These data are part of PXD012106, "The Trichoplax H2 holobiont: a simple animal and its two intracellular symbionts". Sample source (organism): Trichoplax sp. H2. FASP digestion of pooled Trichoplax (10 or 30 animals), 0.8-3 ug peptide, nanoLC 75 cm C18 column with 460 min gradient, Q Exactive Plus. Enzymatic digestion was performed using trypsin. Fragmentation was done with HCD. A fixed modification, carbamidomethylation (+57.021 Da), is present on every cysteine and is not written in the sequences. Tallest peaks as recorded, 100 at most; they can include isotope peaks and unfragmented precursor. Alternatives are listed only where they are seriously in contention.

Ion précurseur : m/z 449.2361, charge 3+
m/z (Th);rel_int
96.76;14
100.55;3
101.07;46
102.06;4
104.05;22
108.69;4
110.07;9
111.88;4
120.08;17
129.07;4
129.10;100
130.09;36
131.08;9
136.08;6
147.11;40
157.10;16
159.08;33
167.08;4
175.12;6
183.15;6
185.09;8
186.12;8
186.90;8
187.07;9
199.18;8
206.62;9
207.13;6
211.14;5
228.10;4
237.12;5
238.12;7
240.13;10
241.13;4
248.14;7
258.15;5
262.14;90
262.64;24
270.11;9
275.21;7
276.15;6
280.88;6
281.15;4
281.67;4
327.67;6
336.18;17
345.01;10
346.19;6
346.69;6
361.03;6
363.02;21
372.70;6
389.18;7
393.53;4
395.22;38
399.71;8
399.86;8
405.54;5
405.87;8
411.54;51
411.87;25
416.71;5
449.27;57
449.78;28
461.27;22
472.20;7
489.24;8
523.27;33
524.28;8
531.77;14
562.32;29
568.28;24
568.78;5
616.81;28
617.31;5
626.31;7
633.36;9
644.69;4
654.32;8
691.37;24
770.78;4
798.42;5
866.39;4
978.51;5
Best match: IPSASEQATGKEK 99%
Modified residues: none
Molecular formula: C56H96N16O22
Precursor error: -1.5 ppm
Explained intensity: 38%
Bonds covered: 7 of 12
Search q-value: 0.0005
From protein: Cytochrome c oxidase subunit 5B, mitochondrial (TRIADDRAFT_64068, B3S274)
Order taken from the database: S3-Q7, G10-K11
Interpreted peaks: 147.11 is y1, 276.15 is y2, 461.27 is y4, 562.32 is y5, 281.67 is y5²⁺, 633.36 is y6, 568.28 is y11²⁺, 616.81 is y12²⁺, 411.54 is y12³⁺, 211.14 is b2, 129.10 is y1-H2O, 130.09 is y1-NH3, 258.15 is y2-H2O, 372.70 is y7-NH3²⁺, 183.15 is a2, 472.20 is internal PSASE, 101.07 is immonium Q, 102.06 is immonium E, 411.87 is y12³⁺ isotope, 568.78 is y11²⁺ isotope, 617.31 is y12²⁺ isotope